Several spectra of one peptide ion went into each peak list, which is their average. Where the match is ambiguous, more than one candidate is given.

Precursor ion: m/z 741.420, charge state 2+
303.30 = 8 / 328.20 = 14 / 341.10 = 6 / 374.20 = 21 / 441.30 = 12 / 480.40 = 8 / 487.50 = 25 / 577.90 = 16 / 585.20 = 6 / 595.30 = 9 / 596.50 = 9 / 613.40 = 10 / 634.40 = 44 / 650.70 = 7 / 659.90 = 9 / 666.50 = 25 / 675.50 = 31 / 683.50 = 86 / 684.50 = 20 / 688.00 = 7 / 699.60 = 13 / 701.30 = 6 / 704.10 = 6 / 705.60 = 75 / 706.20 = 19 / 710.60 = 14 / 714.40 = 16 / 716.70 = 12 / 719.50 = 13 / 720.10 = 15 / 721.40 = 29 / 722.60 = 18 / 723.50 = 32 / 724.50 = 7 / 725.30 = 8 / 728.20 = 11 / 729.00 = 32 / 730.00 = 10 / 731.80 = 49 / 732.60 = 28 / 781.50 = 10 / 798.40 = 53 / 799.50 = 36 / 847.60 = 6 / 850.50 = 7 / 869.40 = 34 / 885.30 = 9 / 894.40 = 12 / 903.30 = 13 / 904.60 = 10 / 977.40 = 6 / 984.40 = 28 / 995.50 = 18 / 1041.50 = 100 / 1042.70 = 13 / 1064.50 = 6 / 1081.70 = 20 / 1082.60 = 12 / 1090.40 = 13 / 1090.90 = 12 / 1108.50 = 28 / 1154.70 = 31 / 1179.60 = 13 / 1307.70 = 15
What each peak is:
* 303.30 = y2 +QR
* 374.20 = y3 +A
* 487.50 = y4 +L
* 683.50 = y6 +PV
* 798.40 = y7 +D
* 869.40 = y8 +A
* 984.40 = y9 +D
* 1041.50 = y10 +G
* 1154.70 = y11 +L
* 577.90 = y11²⁺
* 634.40 = y12²⁺ +L
* 328.20 = b3 +TLL
* 441.30 = b4 +L
* 613.40 = b6 +GD
* 995.50 = b10
* 1108.50 = b11 +L
* 1179.60 = b12 +A
* 1307.70 = b13 +Q
* 480.40 = b5-H2O
* 595.30 = b6-H2O
* 977.40 = b10-H2O
* 585.20 = a6
* 666.50 = b7-H2O or y6-NH3
* 781.50 = b8-H2O or y7-NH3
* 1042.70 = y10 isotope
Sequence: TLLLGDADPVLAQR
Conf.: very strong, 99%
Modifications: none
Elemental formula: C65H112N18O21
Theoretical neutral mass: 1480.8249 Da
Share of listed intensity explained: 49%
Bond coverage: 11 of 13

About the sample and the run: The sample analysed here came from Schizosaccharomyces pombe. For these spectra the fragmentation method was CID. Fragment tolerance: 0.5 m/z.